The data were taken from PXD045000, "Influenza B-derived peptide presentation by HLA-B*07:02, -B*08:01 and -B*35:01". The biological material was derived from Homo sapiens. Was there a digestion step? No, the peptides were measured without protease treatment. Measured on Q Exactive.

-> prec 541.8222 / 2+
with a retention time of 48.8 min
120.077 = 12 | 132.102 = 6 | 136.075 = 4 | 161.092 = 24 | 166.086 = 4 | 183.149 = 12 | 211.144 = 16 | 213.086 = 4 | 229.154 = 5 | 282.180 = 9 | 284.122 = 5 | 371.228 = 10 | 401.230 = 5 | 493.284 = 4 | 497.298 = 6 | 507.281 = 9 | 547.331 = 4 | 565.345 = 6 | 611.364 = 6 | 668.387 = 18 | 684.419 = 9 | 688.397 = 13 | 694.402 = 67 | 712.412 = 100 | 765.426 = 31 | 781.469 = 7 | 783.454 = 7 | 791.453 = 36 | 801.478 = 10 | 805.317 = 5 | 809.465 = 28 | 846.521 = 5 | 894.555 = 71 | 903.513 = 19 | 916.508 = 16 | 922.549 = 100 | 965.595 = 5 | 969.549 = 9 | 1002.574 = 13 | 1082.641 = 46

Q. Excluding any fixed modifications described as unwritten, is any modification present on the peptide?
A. No.

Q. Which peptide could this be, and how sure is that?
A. FPRPLTPLAA
Confidence in the match: 99%

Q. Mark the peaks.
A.
- 922.549: b8
- 712.412: b6
- 894.555: a8
- 694.402: b6-H2O
- 1082.641: precursor
- 791.453: b7-H2O
- 809.465: b7
- 161.092: y2
- 211.144: internal PL
- 183.149: internal PL-CO
- 371.228: y4
- 282.180: internal PLA
- 684.419: a6
- 781.469: a7
- 611.364: b5
- 565.345: internal PRPLT
- 497.298: b9++
- 401.230: b3

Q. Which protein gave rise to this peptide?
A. Carbohydrate sulfotransferase 14 (CHST14, Q8NCH0), residues 2 to 11.